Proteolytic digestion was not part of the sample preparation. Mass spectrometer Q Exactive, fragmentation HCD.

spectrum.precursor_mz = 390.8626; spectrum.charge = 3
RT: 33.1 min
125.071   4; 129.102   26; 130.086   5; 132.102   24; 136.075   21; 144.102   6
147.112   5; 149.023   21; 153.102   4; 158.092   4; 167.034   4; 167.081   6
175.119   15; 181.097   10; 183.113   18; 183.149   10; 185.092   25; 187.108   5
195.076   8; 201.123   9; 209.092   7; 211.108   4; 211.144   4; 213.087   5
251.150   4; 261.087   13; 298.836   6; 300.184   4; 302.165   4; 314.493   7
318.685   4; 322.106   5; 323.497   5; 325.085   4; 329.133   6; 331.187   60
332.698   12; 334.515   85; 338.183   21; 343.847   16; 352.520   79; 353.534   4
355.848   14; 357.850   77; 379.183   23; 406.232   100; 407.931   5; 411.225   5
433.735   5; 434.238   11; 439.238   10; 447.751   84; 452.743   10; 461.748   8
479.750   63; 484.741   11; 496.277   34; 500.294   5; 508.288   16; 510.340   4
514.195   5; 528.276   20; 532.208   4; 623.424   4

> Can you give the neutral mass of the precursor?
The expression (m/z − 1.00728) × 3 evaluates to 1169.566 Da.

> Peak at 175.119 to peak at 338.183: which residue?
The distance between the peaks is 163.064, which fits the residue mass of tyrosine (Y), 163.063.

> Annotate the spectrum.
y1 +R	175.12
y2 +Y	338.18
y4 +GI	508.29
y5²⁺ +R	332.70
y6²⁺ +F	406.23
y7²⁺ +M(ox)	479.75
y8²⁺ +P	528.28
y8³⁺	352.52
b2 +DP	213.09
y1-NH3	158.09
y3-NH3	434.24
y7-CH4SO²⁺	447.75
y8-CH4SO²⁺	496.28
b2-H2O	195.08
a2	185.09
Y immonium	136.08

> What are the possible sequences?
DPM(ox)FRGIYR (confident)